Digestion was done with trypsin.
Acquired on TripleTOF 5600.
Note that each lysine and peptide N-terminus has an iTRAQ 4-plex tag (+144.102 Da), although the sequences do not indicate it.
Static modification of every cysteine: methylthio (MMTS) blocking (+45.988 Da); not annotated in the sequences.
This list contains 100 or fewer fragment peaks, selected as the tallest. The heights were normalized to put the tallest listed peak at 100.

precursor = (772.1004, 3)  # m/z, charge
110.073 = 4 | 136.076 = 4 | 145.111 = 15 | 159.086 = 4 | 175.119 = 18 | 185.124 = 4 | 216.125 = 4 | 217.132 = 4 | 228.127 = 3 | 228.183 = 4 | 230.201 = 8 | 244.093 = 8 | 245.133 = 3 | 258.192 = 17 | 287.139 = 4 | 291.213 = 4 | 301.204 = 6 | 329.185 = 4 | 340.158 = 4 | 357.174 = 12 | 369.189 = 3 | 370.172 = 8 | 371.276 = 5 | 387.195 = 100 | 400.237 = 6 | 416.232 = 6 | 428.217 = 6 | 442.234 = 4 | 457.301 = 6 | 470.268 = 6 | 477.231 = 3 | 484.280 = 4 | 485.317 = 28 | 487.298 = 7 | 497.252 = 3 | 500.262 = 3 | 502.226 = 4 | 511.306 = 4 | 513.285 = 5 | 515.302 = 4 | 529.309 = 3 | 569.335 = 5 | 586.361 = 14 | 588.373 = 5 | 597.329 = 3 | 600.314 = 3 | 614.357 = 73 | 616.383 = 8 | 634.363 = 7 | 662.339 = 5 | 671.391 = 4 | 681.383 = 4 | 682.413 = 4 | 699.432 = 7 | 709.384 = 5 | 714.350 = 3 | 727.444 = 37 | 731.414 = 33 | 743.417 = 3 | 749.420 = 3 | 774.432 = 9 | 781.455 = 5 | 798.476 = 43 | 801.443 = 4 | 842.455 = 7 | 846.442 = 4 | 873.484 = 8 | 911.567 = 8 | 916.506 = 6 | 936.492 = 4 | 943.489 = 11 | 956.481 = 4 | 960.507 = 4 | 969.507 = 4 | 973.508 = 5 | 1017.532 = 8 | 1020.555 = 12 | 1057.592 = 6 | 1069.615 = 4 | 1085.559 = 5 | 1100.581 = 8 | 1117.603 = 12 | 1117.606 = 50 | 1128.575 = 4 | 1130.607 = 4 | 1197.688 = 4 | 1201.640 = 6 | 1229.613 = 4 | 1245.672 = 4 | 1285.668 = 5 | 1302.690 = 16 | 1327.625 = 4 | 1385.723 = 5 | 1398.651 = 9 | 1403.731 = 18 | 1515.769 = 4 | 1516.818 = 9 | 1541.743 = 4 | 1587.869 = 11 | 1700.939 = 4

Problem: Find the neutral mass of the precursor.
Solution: Taking the proton mass 1.00728 off the m/z and then multiplying by 3 gives 2313.279 Da.

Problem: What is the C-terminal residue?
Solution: Arginine, written R.

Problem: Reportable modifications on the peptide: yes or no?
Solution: No, there is none to report.

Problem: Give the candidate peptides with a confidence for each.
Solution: LLNEIALTGQPFVKDPDR
How sure: confident

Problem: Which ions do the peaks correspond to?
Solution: y3+ = 387.195, b4+ = 614.357, y8+ = 1117.606, b6+ = 798.476, b5+ = 727.444, internal PFVKD = 731.414, b3+ = 485.317, y1+ = 175.119, y11+ = 1403.731, b1+ = 258.192, y10+ = 1302.690, a4+ = 586.361, internal LNE = 357.174, y7+ = 1020.555, y13+ = 1587.869, y5+ = 774.432, y12+ = 1516.818, internal NE = 244.093, y8-NH3+ = 1100.581, b7+ = 911.567, a1+ = 230.201, y6+ = 873.484, y3-NH3+ = 370.172, internal FVKD = 634.363, y14-NH3++ = 842.455, internal VKD = 487.298, b2+ = 371.276, b6-NH3+ = 781.455, y10-NH3+ = 1285.668, y11-H2O+ = 1385.723, b10+ = 1197.688, y14+ = 1700.939, y9+ = 1245.672, y4+ = 502.226, y3-H2O+ = 369.189, b4-NH3+ = 597.329

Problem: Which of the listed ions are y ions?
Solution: y1, y3, y4, y5, y6, y7, y8, y9, y10, y11, y12, y13 and y14.